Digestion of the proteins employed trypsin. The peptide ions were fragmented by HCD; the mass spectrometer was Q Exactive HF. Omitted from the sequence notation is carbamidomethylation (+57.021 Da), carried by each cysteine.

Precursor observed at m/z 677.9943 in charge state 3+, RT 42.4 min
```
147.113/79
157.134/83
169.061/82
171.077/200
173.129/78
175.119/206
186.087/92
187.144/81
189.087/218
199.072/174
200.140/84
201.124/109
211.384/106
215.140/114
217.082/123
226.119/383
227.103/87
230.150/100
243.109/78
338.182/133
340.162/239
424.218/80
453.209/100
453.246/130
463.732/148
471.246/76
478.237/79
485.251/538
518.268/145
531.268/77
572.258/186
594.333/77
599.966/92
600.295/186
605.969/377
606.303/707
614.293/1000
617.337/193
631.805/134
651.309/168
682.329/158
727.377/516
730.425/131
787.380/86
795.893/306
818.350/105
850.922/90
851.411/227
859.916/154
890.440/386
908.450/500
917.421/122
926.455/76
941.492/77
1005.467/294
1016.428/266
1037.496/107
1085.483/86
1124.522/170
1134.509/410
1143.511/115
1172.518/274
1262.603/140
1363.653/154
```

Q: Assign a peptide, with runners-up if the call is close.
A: ESPQNLTKEDYLEFYR, almost certain

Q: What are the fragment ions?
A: {"614.293": "y(4)+", "606.303": "y(14)+++ iso1", "485.251": "y(3)+", "727.377": "y(5)+", "908.450": "y(14)++", "1134.509": "y(8)+", "890.440": "y(6)+", "226.119": "internal PQ", "605.969": "y(14)+++", "795.893": "y(12)++", "1005.467": "y(7)+", "340.162": "internal PQN", "851.411": "y(13)-NH3++", "189.087": "a(2)+", "175.119": "y(1)+", "199.072": "b(2)-H2O+", "1124.522": "b(10)-H2O+", "651.309": "b(6)-H2O+", "682.329": "y(10)++", "859.916": "y(13)++", "1363.653": "y(10)+", "1262.603": "y(9)+", "631.805": "y(9)++", "338.182": "y(2)+", "453.246": "internal PQNL", "217.082": "b(2)+", "215.140": "internal LT", "230.150": "internal TK", "850.922": "y(13)-H2O++", "787.380": "y(12)-NH3++", "187.144": "internal LT-CO", "243.109": "internal QN"}